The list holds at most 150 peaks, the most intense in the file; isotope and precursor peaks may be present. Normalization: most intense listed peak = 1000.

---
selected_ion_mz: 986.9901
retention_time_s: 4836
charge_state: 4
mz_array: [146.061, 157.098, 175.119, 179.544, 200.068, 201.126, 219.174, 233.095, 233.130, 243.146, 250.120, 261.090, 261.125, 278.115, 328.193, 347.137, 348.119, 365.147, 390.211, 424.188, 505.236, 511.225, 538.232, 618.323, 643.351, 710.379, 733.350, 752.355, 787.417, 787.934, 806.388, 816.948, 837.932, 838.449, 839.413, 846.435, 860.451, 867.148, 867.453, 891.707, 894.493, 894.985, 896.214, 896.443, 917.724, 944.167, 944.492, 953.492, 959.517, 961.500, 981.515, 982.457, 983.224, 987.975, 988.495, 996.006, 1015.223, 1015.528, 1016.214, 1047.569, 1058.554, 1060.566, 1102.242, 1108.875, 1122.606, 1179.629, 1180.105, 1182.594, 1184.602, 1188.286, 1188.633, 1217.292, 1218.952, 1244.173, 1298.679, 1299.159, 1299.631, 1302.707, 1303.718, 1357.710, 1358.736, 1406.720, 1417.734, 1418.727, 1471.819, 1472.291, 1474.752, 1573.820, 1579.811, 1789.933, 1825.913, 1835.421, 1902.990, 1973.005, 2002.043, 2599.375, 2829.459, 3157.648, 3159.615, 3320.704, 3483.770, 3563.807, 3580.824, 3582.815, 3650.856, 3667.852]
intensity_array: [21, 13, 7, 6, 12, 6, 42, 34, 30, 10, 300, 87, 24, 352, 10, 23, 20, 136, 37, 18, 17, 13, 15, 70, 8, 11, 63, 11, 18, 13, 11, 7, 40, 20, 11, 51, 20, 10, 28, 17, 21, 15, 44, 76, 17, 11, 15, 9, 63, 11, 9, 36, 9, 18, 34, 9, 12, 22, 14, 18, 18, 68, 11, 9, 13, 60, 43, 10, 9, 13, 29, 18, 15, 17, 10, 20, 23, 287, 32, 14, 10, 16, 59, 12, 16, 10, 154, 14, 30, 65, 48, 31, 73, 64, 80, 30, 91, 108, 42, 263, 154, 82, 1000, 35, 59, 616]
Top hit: NYSPYYNTIDDLKDQIVDLTVGN[Deamidated]NKTLLDIDNTR - strong; else NYSPYYNTIDDLKDQIVDLTVGNN[Deamidated]KTLLDIDNTR - very weak
Positional isomers that this scan does not fully resolve.
Elemental formula: C172H270N44O62; Intensity explained: 81%; Backbone bonds with an ion: 27 of 33; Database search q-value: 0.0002; Source protein: Keratin, type I cytoskeletal 9 (KRT9, P35527); Position in protein: 200-233; Neutral mass: 3943.931 Da
Ions assigned (first sequence): int VG (157.098) | y1 (175.119) | int TV (201.126) | int PY-CO (233.130) | int NK (243.146) | a2 (250.120) | b2-NH3 (261.090) | int PY (261.125) | b2 (278.115) | b3-H2O (347.137) | b3-NH3 (348.119) | b3 (365.147) | y3 (390.211) | int PYY (424.188) | y4 (505.236) | int YSPY (511.225) | int PYYN (538.232) | y5 (618.323) | y11-NH3^2 (643.351) | y6 (733.350) | y14^2 (787.417) | y15^2 (837.932) | y7 (846.435) | y23^3 (867.148) | y16^2 (894.493) | y32^4 (917.724) | y8 (959.517) | y26^3 (981.515) | y9 (1060.566) | y21^2 (1179.629) | y11 (1302.707) | y11 isotope (1303.718) | y24^2 (1357.710) | y25-NH3^2 (1406.720) | y12 (1417.734) | y12 isotope (1418.727) | y13 (1474.752) | y14 (1573.820) | y32-NH3^2 (1825.913) | b32^2 (1835.421) | y17 (1902.990) | y18 (2002.043) | y23 (2599.375) | y25 (2829.459) | y28 (3157.648) | y29 (3320.704) | y30 (3483.770) | y31-NH3 (3563.807) | y31 (3580.824) | y32-NH3 (3650.856) | y32 (3667.852)

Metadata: Organism: Homo sapiens. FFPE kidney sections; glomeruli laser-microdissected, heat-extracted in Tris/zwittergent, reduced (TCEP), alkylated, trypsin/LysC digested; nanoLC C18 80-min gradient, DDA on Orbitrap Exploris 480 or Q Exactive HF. Sample conditions: material: laser-microdissected glomeruli (FFPE kidney biopsy); clinical group: C3 glomerulonephritis. Digestion: trypsin.